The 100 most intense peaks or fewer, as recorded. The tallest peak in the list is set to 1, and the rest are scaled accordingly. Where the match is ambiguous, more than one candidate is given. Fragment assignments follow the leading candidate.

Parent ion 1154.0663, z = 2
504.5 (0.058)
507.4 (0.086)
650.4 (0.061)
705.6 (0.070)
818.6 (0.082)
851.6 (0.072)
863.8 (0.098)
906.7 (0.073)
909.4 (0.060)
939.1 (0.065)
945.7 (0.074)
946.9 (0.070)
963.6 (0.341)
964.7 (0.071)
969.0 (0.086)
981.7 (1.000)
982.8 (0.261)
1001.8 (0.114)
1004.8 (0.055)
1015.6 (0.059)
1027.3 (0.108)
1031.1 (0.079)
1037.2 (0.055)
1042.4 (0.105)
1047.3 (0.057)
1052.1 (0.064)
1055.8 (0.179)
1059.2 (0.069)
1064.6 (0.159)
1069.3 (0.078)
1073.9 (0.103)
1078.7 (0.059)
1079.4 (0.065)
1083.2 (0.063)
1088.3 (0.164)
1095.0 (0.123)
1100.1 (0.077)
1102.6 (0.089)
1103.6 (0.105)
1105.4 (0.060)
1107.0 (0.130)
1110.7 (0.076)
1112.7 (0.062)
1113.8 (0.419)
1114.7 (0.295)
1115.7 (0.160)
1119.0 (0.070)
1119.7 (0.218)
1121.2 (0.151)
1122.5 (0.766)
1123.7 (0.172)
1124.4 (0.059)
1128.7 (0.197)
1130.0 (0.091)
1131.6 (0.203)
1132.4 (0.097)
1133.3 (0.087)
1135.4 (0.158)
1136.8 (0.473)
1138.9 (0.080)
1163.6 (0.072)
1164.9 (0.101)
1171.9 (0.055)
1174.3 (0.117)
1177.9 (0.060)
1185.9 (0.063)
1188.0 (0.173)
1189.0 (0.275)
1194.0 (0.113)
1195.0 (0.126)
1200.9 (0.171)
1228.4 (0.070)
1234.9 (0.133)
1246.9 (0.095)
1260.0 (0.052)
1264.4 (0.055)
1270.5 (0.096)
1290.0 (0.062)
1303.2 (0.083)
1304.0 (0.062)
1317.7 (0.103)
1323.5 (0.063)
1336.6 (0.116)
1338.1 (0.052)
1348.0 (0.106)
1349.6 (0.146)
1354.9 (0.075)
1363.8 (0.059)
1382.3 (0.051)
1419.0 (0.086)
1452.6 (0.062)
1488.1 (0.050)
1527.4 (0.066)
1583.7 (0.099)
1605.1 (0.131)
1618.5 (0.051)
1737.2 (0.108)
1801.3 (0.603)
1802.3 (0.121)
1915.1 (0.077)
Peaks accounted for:
- 1119.7: y10
- 1234.9: y11
- 1348.0: y12
- 1419.0: y13
- 1605.1: y15
- 1801.3: y17
- 1069.3: y20 2+
- 1119.0: y21 2+
- 507.4: b5
- 1073.9: b11
- 1189.0: b12
- 1260.0: b13
- 1055.8: b11-H2O
- 1171.9: b12-NH3
- 1802.3: y17 isotope
Top hit: AVAHQPVSVAIDAGGSSM[Oxidation]QFYR
Confidence: 90%
Could also be: none close
Modified residues: oxidation on M18 | Molecular formula: C100H155N29O32S | Precursor mass error: +2.9 ppm | Intensity explained: 18% | Cleavages seen: 9 of 21 | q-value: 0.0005

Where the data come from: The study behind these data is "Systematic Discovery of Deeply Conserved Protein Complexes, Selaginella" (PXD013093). The specimen is from Selaginella moellendorffii. The sample: run type: fraction series; material: green tissue; extract: native protein extract, size exclusion chromatography; fraction: SEC fraction 23. Digestion protease: trypsin. The spectra were recorded on Orbitrap Fusion Lumos. MS2 resolution: low (0.5 m/z tolerance).